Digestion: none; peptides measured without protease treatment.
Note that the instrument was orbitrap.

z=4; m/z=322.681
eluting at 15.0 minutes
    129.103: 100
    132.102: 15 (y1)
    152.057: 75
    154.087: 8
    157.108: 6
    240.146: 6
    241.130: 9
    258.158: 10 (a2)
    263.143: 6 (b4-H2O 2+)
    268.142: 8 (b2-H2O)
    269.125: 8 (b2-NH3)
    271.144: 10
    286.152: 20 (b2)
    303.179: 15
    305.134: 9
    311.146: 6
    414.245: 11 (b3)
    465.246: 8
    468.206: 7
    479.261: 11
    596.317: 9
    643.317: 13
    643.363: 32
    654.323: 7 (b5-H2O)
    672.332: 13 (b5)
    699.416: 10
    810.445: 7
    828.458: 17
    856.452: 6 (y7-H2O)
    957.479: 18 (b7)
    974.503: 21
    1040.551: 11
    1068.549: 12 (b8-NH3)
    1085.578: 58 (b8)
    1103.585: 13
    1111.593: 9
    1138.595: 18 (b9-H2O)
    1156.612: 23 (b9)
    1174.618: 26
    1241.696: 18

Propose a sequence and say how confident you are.
REKEEREKAL
ID confidence: 0.99

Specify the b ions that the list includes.
b2, b3, b5, b7, b8 and b9.